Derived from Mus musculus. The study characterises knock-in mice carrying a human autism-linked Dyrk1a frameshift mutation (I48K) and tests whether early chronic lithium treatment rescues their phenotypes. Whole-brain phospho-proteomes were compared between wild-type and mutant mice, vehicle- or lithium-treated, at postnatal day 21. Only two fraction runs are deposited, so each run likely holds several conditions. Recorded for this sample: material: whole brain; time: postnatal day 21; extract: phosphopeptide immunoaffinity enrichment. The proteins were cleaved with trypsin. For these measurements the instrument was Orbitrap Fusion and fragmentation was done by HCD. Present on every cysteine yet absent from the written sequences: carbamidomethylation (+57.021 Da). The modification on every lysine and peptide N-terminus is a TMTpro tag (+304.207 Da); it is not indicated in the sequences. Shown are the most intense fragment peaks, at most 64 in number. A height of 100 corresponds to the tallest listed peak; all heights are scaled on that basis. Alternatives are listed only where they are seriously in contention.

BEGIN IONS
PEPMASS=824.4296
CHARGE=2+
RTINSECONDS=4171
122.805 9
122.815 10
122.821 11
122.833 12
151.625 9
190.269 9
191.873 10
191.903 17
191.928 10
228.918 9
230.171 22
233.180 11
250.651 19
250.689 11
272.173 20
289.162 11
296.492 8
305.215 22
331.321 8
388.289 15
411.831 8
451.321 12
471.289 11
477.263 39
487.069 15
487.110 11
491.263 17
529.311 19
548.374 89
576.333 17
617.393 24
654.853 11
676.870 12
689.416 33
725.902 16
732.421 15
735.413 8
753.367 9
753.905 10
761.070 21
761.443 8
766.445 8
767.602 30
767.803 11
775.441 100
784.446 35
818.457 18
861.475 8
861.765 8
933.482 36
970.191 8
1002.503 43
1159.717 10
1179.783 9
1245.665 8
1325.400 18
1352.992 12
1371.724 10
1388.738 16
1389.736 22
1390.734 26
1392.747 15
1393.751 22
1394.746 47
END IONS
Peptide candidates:
1) GDVLEDS[+79.9663]PK [99%]
Elemental formula: C56[13C]14H117N12[15N]4O26P
Monoisotopic mass: 1646.8414 Da
Precursor mass error: +2.0 ppm
Intensity explained: 38%
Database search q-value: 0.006
Source protein: Hepatoma-derived growth factor (Hdgf, P51859)
Protein positions: 159-167
Organism: Mus musculus
Neutral mass: 1646.845 Da
Order not shown by the fragments: G1-D2
Peak annotations:
451.321 y(1)
548.374 y(2)
477.263 b(2)
576.333 b(3)
689.416 b(4)
818.457 b(5)
933.482 b(6)
617.393 y(3)-H3PO4
732.421 y(4)-H3PO4
1002.503 b(7)-H3PO4
775.441 p-H3PO4 2+
305.215 whole tag